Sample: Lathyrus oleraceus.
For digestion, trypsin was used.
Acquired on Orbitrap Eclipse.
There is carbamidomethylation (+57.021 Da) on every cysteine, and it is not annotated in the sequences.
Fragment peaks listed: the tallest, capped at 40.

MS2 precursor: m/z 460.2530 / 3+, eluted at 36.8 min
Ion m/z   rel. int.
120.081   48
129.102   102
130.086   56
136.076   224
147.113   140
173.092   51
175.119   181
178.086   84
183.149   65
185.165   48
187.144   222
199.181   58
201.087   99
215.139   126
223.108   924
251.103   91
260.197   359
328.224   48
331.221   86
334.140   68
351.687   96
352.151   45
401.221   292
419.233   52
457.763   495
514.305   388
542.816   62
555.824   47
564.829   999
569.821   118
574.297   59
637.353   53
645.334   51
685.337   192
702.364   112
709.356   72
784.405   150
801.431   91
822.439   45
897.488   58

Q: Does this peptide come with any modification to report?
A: None to report.

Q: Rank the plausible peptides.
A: SYTLIVGANERR (confidence 99%)

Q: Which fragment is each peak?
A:
136.076 imm Y
175.119 y(1)
187.144 internal TL-CO
215.139 internal TL
223.108 a(2)
251.103 b(2)
328.224 internal TLI
331.221 y(2)
334.140 b(3)-H2O
351.687 y(6)++
352.151 b(3)
401.221 y(7)++
457.763 y(8)++
514.305 y(9)++
555.824 y(10)-H2O++
564.829 y(10)++
637.353 y(11)-H2O++
685.337 y(6)-NH3
702.364 y(6)
784.405 y(7)-NH3
801.431 y(7)
897.488 y(8)-NH3

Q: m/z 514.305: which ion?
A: m/z 514.305 is y(9)++: the last 9 residues (LIVGANERR), charge 2+.

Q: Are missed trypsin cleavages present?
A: Yes: after R11 (1 in all).